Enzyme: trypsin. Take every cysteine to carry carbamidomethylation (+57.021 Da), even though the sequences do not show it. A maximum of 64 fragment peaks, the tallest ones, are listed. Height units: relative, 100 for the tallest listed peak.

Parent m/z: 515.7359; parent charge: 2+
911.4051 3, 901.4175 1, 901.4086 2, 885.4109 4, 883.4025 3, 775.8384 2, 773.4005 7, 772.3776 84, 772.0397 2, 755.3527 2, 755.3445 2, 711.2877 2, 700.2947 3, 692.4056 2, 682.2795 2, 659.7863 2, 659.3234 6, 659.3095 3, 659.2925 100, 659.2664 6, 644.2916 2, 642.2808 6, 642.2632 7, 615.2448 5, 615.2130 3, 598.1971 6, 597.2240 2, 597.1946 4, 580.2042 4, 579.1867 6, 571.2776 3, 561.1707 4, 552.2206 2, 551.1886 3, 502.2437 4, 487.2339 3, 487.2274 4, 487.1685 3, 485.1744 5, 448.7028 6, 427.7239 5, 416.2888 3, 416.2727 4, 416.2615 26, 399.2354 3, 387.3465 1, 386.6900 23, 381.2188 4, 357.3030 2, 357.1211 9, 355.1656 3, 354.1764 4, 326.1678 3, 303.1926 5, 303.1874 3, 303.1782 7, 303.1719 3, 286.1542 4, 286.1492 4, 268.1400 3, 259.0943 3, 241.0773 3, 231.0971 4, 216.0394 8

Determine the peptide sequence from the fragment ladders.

Neutral mass 1029.457 Da (precursor m/z 515.7359, 2+).

y series, read from the C-terminus, starting from water plus a proton (19.018):
y2 303.1782: +284.1604 = possibly Q + R
y3 416.2615: +113.0833 = L/I
y4 659.2925: +243.0310 = Y(+79.97)
y5 772.3776: +113.0851 = L/I
y6 901.4175: +129.0399 = E
How far from the last y ion to MH+? 129.05 = E

The b-ion series, read from the N-terminus, with a start of 1.007 (one proton):
b2 259.0943: +258.0870 = a gap consistent with E + E
b(n) 615.2130: +356.1187 = a gap, left open
Remainder from the last b ion to MH+ minus water: 397.24 = a gap, left open

These singly charged ions give only part of the sequence: EELY[Phospho]L<gap 284.1604>. Any L could be I.

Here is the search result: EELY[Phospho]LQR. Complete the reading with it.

284.1604: QR, 284.160 by calculation
The whole peptide comes to 1029.453 Da, against 1029.457 measured.

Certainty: 99%
Peak identities: 659.2925: y4; 772.3776: y5; 416.2615: y3; 386.6900: y5²⁺; 357.1211: LY[Phospho] internal; 303.1782: y2; 642.2632: y4-NH3; 231.0971: a2; 286.1492: y2-NH3; 597.1946: b4-H2O; 615.2130: b4; 399.2354: y3-NH3; 883.4025: y6-H2O; 259.0943: b2; 755.3527: y5-NH3; 901.4175: y6